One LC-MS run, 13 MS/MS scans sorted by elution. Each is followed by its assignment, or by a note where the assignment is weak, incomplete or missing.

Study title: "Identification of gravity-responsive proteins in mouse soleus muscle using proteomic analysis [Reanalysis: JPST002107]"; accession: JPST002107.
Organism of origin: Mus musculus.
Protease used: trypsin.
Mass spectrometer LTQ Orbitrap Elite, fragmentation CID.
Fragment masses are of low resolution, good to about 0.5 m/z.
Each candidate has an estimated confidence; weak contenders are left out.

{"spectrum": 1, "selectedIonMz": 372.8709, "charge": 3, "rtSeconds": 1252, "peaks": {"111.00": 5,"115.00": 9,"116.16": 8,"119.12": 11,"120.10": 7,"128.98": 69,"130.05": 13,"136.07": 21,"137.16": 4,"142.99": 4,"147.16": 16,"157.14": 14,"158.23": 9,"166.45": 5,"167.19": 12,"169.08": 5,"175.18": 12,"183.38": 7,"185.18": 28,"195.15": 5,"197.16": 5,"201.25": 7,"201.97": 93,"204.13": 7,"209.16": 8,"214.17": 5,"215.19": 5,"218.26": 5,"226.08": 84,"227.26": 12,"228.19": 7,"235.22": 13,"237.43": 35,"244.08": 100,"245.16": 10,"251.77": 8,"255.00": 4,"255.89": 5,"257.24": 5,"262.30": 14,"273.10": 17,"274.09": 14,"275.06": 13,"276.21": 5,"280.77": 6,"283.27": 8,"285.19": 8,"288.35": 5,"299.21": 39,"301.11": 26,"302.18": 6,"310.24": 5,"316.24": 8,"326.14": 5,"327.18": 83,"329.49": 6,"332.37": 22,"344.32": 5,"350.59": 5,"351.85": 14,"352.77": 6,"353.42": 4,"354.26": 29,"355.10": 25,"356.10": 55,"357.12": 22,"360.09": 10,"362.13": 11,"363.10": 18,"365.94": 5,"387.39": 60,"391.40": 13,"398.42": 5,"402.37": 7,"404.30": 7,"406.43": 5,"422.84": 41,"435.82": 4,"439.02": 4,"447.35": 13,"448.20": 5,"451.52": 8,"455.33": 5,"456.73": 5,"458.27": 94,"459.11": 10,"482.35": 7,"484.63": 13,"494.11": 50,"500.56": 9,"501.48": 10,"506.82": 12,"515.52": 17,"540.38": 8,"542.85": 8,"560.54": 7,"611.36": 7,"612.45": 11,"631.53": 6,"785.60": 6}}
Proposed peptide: SNAAAAALDK[Carbamidomethyl]K
Probability: 50%
Could also be: SNAAAAALD[Carbamidomethyl]KK (25%); something else (25%)
Positional isomers that this scan does not fully resolve.
Peak identities for the leading candidate: 128.98: y1-H2O, 147.16: y1, 201.97: b2, 244.08: b6++, 273.10: b3, 316.24: y5++ or a4, 332.37: y2, 351.85: y6++, 387.39: y7++, 422.84: y8++, 447.35: y3, 448.20: y3 13C, 458.27: y9++, 515.52: y10++, 631.53: y5

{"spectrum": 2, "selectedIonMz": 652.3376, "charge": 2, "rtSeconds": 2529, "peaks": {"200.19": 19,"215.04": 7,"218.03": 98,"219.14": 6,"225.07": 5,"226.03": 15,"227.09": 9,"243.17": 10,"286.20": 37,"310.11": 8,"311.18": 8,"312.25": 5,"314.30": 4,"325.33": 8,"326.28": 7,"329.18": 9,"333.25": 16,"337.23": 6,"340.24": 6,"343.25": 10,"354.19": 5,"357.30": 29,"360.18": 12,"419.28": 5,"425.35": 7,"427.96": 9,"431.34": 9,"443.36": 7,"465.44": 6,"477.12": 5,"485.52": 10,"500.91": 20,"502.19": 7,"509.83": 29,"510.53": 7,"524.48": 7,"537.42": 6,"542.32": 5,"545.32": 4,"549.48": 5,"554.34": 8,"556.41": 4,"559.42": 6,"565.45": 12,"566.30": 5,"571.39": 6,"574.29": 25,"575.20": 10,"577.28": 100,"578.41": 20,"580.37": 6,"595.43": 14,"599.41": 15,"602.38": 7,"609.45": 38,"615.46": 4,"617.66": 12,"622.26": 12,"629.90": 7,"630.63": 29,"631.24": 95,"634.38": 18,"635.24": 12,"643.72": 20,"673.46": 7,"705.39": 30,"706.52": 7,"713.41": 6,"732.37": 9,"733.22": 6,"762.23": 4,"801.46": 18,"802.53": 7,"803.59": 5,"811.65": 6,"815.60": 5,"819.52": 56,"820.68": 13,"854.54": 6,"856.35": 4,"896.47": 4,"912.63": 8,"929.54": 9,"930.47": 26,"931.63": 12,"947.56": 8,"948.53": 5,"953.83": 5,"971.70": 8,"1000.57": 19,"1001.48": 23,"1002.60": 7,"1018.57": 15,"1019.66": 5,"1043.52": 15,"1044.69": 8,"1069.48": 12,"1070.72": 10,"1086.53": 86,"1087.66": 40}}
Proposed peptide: [Carbamyl]-IEAQNKPFDAK
Probability: 90%
Could also be: none
Peak identities: 200.19: y2-H2O, 218.03: y2, 286.20: b2, 329.18: a3, 333.25: y3, 357.30: b3, 509.83: y9++, 574.29: y10++, 577.28: y5, 578.41: y5 13C, 599.41: b5, 705.39: y6, 706.52: y6 13C, 801.46: y7-H2O, 819.52: y7, 820.68: y7 13C, 929.54: y8-H2O, 930.47: y8-NH3, 931.63: y8-NH3 13C, 947.56: y8, 948.53: y8 13C, 1000.57: y9-H2O, 1018.57: y9, 1019.66: y9 13C, 1069.48: b9-NH3, 1086.53: b9, 1087.66: b9 13C

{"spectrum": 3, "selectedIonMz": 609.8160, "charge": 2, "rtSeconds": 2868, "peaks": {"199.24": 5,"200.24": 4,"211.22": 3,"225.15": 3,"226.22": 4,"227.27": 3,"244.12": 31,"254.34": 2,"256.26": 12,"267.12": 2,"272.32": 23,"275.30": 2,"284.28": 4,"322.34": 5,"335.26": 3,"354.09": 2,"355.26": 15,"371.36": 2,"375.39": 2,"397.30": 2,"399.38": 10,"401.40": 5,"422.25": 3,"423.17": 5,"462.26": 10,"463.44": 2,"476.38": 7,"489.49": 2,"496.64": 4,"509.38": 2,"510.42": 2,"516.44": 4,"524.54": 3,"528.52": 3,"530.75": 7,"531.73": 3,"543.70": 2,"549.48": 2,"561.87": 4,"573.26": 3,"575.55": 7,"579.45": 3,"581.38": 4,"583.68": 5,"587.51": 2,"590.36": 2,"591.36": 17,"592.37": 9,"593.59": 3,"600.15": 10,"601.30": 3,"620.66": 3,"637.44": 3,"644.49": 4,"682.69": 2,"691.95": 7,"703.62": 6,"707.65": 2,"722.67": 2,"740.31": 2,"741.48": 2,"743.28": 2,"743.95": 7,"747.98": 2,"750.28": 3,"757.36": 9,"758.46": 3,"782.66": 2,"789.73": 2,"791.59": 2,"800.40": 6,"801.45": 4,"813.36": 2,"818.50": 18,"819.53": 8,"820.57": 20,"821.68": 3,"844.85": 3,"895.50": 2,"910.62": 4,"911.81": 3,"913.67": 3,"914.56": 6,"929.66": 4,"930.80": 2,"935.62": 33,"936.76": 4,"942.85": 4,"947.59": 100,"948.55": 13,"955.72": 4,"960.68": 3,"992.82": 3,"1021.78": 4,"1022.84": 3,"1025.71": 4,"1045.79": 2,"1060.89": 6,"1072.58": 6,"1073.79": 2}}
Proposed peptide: [Carbamidomethyl]-TLEDQLSEVK
Probability: 75%
Could also be: something else (25%)
Peak identities: 244.12: a2, 254.34: b2-H2O, 272.32: b2, 375.39: y3, 462.26: y4, 463.44: y4 13C, 516.44: b4, 644.49: b5, 757.36: b6, 758.46: b6 13C, 818.50: y7, 819.53: y7 13C, 947.59: y8, 948.55: y8 13C, 1072.58: b9

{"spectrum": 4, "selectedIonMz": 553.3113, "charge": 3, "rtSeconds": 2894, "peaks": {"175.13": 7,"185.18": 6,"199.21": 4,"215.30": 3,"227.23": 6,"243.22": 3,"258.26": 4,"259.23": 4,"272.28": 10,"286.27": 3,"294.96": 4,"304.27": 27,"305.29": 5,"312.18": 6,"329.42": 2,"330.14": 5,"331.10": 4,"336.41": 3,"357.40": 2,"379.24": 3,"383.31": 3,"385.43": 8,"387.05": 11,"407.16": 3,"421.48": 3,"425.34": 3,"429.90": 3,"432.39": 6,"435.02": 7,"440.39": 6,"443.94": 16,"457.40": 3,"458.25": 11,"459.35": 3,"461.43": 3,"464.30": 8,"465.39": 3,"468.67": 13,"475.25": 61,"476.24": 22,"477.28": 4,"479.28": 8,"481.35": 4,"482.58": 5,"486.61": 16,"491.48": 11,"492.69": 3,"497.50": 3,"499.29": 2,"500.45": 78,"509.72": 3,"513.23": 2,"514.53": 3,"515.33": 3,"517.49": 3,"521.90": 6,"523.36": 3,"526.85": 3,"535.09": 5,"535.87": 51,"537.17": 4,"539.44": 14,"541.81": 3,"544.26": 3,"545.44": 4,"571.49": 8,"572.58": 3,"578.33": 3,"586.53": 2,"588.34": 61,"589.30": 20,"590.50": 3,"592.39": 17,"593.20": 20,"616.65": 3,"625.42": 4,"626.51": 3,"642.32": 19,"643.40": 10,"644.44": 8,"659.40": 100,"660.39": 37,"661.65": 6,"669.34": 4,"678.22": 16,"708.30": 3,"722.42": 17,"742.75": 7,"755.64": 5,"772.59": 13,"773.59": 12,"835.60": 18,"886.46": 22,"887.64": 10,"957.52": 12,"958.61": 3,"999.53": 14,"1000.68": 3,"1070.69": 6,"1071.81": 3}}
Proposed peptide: IC[Carbamidomethyl]GALSVALPSLM[Carbamidomethyl]LR
Probability: 55%
Could also be: something else (45%)
Peak identities: 175.13: y1, 387.05: b8++ or y6++, 443.94: y7++, 458.25: y3-H2O, 459.35: y3-H2O 13C, 476.24: y3, 477.28: y3 13C, 479.28: y8++, 515.33: b5, 589.30: y4, 590.50: y4 13C, 659.40: y5-NH3, 660.39: y5-NH3 13C, 886.46: y7, 887.64: y7 13C, 957.52: y8, 958.61: y8 13C

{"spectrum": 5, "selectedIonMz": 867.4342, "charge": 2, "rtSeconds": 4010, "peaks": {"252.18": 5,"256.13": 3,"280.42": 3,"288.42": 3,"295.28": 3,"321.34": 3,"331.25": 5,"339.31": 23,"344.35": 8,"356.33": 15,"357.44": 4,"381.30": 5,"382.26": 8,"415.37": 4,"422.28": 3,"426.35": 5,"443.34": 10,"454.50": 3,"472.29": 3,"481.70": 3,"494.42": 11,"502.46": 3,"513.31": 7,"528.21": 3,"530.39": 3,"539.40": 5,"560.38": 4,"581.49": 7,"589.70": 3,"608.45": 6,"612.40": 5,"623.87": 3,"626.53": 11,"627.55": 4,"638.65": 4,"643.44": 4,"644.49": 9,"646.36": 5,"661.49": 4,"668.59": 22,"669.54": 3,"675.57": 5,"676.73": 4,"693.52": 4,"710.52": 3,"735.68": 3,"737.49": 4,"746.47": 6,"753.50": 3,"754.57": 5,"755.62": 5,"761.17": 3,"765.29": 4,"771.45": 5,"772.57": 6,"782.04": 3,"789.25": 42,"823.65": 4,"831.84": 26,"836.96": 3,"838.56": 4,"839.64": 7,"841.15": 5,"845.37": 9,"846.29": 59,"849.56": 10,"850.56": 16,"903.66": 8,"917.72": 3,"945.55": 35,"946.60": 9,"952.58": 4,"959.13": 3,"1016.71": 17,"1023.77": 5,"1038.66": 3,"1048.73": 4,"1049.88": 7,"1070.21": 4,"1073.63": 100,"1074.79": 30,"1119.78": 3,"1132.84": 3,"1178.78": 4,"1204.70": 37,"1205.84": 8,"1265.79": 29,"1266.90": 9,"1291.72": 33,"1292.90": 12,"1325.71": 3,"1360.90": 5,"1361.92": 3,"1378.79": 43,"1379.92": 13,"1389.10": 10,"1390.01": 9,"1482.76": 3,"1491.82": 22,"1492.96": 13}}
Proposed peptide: [Carbamyl]-KALSSMGANYSSYLAK
Probability: 55%
Could also be: K[Carbamyl]ALSSMGANYSSYLAK (35%)
Positional isomers that this scan does not fully resolve.
Peak identities for the leading candidate: 331.25: y3, 339.31: b3-NH3, 356.33: b3, 357.44: b3 13C, 415.37: a4, 426.35: b4-NH3, 443.34: b4, 494.42: y4, 502.46: a5, 513.31: b5-NH3, 530.39: b5, 581.49: y5, 643.44: b6-H2O, 644.49: b6-NH3, 661.49: b6, 668.59: y6, 669.54: y6 13C, 746.47: y14++, 771.45: b8-H2O, 772.57: b8-NH3, 782.04: y15++, 903.66: b9, 945.55: y8, 946.60: y8 13C, 1016.71: y9, 1038.66: a10, 1073.63: y10, 1074.79: y10 13C, 1204.70: y11, 1205.84: y11 13C, 1291.72: y12, 1292.90: y12 13C, 1378.79: y13, 1379.92: y13 13C, 1491.82: y14, 1492.96: y14 13C

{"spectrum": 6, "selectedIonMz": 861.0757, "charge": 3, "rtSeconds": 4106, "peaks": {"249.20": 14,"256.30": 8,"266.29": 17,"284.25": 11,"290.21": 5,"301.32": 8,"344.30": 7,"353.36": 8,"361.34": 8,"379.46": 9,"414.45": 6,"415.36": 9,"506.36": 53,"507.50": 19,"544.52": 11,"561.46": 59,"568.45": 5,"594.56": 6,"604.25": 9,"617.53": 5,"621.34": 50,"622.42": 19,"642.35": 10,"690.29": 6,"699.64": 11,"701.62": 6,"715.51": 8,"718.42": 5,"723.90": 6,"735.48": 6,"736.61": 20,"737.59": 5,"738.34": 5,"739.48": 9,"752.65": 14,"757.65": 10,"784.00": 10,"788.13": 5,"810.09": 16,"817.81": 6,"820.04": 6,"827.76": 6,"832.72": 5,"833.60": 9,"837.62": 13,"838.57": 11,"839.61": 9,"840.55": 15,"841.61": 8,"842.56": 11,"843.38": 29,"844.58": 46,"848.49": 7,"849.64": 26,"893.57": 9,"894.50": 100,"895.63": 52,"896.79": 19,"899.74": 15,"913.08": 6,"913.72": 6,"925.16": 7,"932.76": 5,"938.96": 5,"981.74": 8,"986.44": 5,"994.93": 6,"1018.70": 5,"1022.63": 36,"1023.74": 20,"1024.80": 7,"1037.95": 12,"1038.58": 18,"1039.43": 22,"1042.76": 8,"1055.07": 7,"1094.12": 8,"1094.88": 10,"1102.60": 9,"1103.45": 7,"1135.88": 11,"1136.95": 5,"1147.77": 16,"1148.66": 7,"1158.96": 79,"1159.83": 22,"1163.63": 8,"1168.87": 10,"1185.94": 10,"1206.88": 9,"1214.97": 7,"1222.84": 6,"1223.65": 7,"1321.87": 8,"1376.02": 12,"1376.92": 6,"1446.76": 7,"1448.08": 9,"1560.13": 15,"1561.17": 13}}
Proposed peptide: HQIQSYTC[Carbamidomethyl]EIDALKGTN[Deamidated]DSLMR
Probability: 90%
Could also be: none
Peak identities: 249.20: b2-NH3, 266.29: b2, 361.34: b3-H2O, 379.46: b3 or b6++, 506.36: y4, 568.45: y10++, 594.56: b5, 604.25: y11++, 621.34: y5, 622.42: y5 13C, 723.90: b12++, 736.61: y6, 737.59: y6 13C, 739.48: b6-H2O, 757.65: b6, 837.62: y7, 840.55: b7-H2O, 841.61: b7-H2O 13C, 844.58: b14++, 894.50: y8, 895.63: y8 13C, 913.08: y16++, 994.93: y17++, 1018.70: b8, 1022.63: y9, 1023.74: y9 13C, 1135.88: y10, 1136.95: y10 13C, 1147.77: b9, 1148.66: b9 13C, 1158.96: y20++, 1206.88: y11, 1222.84: y21++, 1321.87: y12, 1446.76: b12

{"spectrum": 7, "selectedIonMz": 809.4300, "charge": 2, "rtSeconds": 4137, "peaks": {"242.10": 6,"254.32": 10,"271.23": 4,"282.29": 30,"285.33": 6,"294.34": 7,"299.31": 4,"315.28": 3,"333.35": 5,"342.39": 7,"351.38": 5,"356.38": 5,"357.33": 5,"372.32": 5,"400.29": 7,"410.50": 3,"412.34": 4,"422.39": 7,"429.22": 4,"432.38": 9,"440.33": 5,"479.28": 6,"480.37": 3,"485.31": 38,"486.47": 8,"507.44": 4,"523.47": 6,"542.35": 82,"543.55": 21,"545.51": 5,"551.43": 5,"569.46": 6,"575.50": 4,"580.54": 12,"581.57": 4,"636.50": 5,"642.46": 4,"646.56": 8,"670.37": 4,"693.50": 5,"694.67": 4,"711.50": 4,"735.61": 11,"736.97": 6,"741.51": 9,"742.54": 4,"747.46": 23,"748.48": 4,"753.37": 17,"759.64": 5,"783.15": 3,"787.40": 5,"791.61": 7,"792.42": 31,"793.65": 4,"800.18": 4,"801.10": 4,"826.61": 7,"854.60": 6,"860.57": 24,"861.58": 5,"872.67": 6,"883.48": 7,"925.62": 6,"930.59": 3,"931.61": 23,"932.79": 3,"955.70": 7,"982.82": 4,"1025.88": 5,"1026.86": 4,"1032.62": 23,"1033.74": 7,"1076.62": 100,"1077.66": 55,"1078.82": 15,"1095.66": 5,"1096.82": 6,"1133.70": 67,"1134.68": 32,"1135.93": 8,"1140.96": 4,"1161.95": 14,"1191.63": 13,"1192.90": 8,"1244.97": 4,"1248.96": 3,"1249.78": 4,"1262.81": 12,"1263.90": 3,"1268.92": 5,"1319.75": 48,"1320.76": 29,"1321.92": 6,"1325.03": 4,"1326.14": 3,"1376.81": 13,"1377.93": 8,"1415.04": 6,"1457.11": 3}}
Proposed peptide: LK[Carbamidomethyl]GADPEDVITGAFK
Probability: 50%
Could also be: [Carbamidomethyl]-LKGADPEDVITGAFK (20%); something else (30%)
Positional isomers that this scan does not fully resolve.
Peak identities for the leading candidate: 271.23: a2, 282.29: b2-NH3, 294.34: y2, 299.31: b2, 356.38: b3, 422.39: y4, 523.47: y5, 542.35: b5, 636.50: y6, 735.61: y7, 753.37: y14++, 883.48: b8, 1076.62: y10, 1077.66: y10 13C, 1095.66: b10, 1191.63: y11, 1262.81: y12, 1263.90: y12 13C, 1319.75: y13, 1320.76: y13 13C

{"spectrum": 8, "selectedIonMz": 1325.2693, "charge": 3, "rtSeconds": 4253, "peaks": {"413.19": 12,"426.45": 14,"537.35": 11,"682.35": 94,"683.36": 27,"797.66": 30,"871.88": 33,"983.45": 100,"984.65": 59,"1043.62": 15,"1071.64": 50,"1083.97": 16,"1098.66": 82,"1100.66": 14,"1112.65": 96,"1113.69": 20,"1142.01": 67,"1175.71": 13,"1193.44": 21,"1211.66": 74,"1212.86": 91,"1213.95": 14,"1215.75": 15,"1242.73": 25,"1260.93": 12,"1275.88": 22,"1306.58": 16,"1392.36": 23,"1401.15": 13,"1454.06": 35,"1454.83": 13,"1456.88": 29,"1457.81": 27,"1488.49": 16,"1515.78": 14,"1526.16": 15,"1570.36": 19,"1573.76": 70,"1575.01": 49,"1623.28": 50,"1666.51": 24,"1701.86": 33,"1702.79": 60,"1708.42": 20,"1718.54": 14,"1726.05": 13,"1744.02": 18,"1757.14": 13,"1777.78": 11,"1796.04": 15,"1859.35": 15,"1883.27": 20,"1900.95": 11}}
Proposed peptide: unassigned

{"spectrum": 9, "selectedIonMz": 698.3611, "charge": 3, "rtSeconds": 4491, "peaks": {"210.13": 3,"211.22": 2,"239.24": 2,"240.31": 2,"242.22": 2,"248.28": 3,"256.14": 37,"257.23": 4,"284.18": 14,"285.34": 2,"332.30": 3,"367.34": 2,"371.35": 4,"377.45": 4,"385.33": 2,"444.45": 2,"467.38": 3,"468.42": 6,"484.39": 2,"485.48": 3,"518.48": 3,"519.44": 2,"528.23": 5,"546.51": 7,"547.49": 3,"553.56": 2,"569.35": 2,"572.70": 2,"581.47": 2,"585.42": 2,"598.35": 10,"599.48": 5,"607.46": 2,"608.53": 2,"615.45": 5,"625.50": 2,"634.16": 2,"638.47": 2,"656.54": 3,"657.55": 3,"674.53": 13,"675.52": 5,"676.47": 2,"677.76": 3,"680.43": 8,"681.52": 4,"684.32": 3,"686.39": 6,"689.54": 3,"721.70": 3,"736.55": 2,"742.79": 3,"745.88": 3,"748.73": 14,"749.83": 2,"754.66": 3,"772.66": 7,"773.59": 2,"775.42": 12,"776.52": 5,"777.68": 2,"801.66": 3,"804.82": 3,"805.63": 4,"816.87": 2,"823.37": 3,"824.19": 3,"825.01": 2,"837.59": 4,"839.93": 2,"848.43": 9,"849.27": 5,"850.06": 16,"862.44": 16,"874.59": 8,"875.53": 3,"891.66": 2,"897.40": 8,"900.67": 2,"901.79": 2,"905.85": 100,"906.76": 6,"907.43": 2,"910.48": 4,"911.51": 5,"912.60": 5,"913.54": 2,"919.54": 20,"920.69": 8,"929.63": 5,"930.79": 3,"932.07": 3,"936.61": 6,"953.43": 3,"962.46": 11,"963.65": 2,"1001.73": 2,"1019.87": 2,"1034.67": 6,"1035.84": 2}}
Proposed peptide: [Carbamidomethyl]-LLSNLFANYAGADAPADKGK
Probability: 80%
Could also be: something else (20%)
Peak identities: 256.14: a2, 284.18: b2, 332.30: y3, 371.35: b3, 598.35: b5 or y6-NH3, 615.45: y6, 686.39: y7, 748.73: y15++, 905.85: y18++, 962.46: y19++

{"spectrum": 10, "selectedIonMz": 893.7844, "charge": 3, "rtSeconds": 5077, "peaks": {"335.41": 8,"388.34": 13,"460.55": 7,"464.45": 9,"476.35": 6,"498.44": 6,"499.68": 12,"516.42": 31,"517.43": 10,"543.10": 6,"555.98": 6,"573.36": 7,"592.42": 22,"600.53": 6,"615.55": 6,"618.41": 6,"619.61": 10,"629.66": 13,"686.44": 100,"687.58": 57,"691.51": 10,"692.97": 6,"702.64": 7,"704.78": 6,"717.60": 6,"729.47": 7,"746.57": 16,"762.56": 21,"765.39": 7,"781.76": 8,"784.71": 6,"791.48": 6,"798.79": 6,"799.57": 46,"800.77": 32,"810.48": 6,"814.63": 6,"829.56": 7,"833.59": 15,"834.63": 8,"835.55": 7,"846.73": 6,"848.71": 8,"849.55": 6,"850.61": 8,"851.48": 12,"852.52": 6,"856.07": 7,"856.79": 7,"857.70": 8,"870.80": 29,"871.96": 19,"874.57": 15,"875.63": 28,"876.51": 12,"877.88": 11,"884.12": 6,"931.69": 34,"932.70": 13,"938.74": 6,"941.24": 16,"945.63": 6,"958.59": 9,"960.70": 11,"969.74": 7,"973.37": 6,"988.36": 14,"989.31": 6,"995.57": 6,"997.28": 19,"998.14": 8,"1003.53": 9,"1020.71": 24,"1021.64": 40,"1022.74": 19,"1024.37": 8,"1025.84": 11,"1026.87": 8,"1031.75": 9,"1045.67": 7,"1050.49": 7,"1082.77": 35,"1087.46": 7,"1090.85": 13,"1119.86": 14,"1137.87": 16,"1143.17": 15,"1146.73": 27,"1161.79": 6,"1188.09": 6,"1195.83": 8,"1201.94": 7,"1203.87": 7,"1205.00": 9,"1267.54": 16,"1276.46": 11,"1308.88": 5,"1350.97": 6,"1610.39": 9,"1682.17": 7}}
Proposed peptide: EFEMSNLQ[Deamidated]SKIEDEQAIGIQLQK
Probability: 55%
Could also be: EFEMSN[Deamidated]LQSKIEDEQAIGIQLQK (30%); something else (15%)
Positional isomers that this scan does not fully resolve.
Peak identities for the leading candidate: 388.34: y3, 498.44: y4-H2O, 516.42: y4, 517.43: y4 13C, 629.66: y5, 686.44: y6 or y12++, 799.57: y7, 850.61: y15++, 851.48: b7, 870.80: y8, 871.96: y8 13C, 941.24: b16++, 1025.84: b18++, 1050.49: b9-NH3, 1082.77: b19++, 1137.87: y20++ or b20-H2O++, 1146.73: b20++, 1267.54: b22++ or y22-NH3++

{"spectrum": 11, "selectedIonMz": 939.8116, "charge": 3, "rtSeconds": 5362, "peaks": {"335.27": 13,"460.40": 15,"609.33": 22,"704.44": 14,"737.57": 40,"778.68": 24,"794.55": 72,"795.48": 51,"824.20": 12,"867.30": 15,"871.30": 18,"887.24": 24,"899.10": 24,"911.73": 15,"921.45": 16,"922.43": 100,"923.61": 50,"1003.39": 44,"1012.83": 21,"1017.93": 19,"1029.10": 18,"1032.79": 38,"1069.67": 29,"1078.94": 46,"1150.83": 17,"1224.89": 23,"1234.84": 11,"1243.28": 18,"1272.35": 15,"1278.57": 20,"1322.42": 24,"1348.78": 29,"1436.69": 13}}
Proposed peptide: LMPLLR[Deamidated]QEELESVEAGVQGGAFEGTR
Probability: 60%
Could also be: LMPLLRQ[Deamidated]EELESVEAGVQGGAFEGTR (25%); something else (15%)
Positional isomers that this scan does not fully resolve.
Peak identities for the leading candidate: 609.33: y5, 737.57: y7, 794.55: y8, 899.10: b16++, 922.43: y9, 923.61: y9 13C, 1012.83: b18++, 1069.67: b20++, 1078.94: y11, 1224.89: b10, 1243.28: b23++, 1278.57: y13 or y24-H2O++, 1322.42: b25++

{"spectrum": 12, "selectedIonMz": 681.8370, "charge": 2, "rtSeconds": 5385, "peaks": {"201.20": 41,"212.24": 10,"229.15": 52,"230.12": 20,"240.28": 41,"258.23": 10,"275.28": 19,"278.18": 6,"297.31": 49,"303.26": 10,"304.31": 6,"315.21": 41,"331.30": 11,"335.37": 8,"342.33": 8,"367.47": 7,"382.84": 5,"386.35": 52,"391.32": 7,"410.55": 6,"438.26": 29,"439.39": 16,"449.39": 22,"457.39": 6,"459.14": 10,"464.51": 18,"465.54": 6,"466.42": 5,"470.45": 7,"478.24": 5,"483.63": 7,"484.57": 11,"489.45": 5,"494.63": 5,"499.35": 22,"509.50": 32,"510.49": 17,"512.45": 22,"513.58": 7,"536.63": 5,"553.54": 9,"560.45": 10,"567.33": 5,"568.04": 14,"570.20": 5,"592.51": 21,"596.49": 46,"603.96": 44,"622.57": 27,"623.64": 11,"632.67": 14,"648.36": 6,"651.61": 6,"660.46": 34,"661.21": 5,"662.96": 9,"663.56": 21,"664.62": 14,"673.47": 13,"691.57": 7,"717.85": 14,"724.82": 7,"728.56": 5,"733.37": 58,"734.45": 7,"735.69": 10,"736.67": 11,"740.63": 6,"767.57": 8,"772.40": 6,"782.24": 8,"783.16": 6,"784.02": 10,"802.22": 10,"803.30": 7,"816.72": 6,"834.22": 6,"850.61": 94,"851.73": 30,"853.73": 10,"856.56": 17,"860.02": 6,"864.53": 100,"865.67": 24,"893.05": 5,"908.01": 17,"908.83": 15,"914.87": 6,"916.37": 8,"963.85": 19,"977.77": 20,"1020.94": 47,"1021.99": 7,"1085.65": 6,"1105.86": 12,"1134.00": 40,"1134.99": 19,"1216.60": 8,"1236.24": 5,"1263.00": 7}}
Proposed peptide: [Carbamyl]-LTGAIMHFGNMK
Probability: 90%
Could also be: none
Peak identities: 240.28: b2-H2O, 258.23: b2, 278.18: y2, 297.31: b3-H2O, 315.21: b3, 367.47: y6++, 386.35: b4, 449.39: y4, 489.45: y8++, 499.35: b5, 553.54: y10++, 596.49: y5, 603.96: y11++, 733.37: y6, 734.45: y6 13C, 767.57: b7, 864.53: y7, 865.67: y7 13C, 977.77: y8, 1085.65: b10, 1105.86: y10, 1216.60: b11

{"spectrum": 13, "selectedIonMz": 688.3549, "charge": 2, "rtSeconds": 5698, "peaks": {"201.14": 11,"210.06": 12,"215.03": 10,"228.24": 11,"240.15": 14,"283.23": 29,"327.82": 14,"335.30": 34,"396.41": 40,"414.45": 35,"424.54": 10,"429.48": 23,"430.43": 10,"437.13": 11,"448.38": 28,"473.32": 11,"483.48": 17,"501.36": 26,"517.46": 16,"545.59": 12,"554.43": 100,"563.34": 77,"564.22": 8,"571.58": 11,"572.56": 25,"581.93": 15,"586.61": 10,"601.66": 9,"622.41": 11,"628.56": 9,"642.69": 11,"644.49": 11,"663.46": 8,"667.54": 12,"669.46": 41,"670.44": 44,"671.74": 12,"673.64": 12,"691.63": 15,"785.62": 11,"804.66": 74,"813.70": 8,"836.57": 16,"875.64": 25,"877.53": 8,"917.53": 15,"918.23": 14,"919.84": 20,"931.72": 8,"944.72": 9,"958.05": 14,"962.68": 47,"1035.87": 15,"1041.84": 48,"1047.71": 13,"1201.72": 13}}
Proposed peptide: [Carbamyl]-GLSLSALQDLC[Carbamidomethyl]R
Probability: 90%
Could also be: none
Peak identities: 283.23: b3-H2O, 335.30: y2, 396.41: b4-H2O, 414.45: b4, 448.38: y3, 483.48: b5-H2O, 501.36: b5, 554.43: b6-H2O, 563.34: y4, 564.22: y4 13C, 572.56: b6, 581.93: y10++, 667.54: b7-H2O, 691.63: y5, 804.66: y6, 813.70: b8, 875.64: y7, 944.72: y8-H2O, 962.68: y8, 1041.84: b10, 1201.72: b11